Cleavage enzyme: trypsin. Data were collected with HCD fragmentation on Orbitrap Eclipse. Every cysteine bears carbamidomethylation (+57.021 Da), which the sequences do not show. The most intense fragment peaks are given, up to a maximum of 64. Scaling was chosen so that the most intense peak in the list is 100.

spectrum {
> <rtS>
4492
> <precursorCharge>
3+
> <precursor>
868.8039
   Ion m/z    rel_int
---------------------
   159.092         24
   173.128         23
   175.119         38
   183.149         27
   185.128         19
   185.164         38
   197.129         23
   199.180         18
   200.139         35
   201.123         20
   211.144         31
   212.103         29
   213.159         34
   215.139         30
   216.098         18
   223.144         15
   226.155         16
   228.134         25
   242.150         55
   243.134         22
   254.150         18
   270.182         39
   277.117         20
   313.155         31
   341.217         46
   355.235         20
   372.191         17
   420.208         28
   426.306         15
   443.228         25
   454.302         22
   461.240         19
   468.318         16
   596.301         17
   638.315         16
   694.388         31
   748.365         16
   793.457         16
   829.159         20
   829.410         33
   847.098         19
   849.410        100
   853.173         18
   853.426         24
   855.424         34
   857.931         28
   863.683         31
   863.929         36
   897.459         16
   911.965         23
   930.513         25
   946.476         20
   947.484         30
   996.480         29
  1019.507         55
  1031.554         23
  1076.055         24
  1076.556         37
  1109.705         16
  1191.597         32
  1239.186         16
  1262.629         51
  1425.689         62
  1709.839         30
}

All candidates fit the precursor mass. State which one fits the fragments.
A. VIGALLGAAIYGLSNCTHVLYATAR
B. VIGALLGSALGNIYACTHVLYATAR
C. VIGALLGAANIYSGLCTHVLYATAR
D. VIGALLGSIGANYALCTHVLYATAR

The answer is B. b and y ions matched to peaks: 13 for A, 19 for B, 13 for C and 14 for D.

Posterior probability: 0.99
Matched peaks:
mz,ion
1425.689,y12
242.150,internal IGA
1019.507,y19²⁺
1262.629,y11
341.217,b4
270.182,b3
175.119,y1
185.164,a2
1076.556,y20²⁺ iso1
855.424,y15²⁺
213.159,b2
1191.597,y10
694.388,y6
1709.839,y15
947.484,y17²⁺
930.513,y8
1076.055,y20²⁺
1031.554,y9
911.965,y16²⁺
454.302,b5
355.235,internal IGAL
216.098,internal GSA
596.301,y10²⁺
793.457,y7
426.306,a5